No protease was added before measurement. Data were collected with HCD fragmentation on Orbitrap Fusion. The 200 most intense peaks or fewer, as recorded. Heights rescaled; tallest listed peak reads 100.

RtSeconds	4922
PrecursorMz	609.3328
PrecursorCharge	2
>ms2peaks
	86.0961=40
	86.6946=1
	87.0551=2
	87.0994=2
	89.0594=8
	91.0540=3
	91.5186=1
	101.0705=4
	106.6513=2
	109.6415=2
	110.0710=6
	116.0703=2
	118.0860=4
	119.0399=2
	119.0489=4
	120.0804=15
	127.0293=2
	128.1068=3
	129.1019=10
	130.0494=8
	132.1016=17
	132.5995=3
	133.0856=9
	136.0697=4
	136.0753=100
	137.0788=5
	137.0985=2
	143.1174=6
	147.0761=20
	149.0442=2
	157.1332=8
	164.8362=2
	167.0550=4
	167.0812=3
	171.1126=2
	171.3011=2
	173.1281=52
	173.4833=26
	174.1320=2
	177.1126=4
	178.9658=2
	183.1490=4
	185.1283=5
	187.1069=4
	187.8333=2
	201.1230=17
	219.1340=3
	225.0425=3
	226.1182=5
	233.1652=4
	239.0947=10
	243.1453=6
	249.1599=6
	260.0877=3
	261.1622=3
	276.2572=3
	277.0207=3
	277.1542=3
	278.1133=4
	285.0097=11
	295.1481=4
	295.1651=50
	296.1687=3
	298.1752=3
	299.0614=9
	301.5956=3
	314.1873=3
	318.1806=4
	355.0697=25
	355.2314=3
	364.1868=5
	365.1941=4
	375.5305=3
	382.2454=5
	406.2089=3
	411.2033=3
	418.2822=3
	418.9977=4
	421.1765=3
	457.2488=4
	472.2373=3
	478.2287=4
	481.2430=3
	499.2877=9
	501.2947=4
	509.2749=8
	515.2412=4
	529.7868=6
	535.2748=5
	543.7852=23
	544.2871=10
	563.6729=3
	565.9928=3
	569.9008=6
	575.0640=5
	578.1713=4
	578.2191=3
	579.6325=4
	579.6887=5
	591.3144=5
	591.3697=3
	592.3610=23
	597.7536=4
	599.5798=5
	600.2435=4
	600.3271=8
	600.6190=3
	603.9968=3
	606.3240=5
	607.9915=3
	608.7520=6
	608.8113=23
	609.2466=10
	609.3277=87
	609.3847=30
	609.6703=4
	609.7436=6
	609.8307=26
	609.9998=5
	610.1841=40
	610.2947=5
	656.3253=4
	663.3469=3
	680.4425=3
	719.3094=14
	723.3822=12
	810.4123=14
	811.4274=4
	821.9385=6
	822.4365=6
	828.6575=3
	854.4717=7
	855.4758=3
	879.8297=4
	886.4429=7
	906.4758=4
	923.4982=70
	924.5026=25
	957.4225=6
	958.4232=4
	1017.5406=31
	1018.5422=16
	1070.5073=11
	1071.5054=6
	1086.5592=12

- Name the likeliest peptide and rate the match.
  SLYNKGFIYL
Match probability: 99%

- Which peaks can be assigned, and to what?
  136.0753 is Y immonium, 609.3277 is p++, 923.4982 is b8, 173.1281 is a2, 295.1651 is y2, 86.0961 is L/I immonium, 1017.5406 is y8, 924.5026 is b8 isotope, 543.7852 is b9++, 201.1230 is b2, 132.1016 is y1, 1018.5422 is y8 isotope, 120.0804 is F immonium, 810.4123 is b7, 1086.5592 is b9, 544.2871 is b9++ isotope, 509.2749 is y8++, 600.3271 is p-H2O++, 854.4717 is y7, 243.1453 is int(NK), 364.1868 is b3, 606.3240 is b5, 137.0788 is Y immonium isotope, 535.2748 is b9-NH3++, 478.2287 is b4, 278.1133 is int(YN), 318.1806 is int(GFI), 906.4758 is b8-NH3, 406.2089 is int(YNK), 663.3469 is b6, 296.1687 is y2 isotope, 481.2430 is int(GFIY), 855.4758 is y7 isotope, 277.1542 is y2-H2O, 174.1320 is a2 isotope, 87.0994 is L/I immonium isotope, 87.0551 is N immonium

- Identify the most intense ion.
  At m/z 136.0753: Y immonium, corresponding to the immonium ion of tyrosine.

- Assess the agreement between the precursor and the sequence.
  Using the theoretical m/z of 609.3319, one obtains an error of +1.5 ppm.

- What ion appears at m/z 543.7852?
  mz=543.7852; ion=b9++; description=the first 9 residues (SLYNKGFIY), charge 2+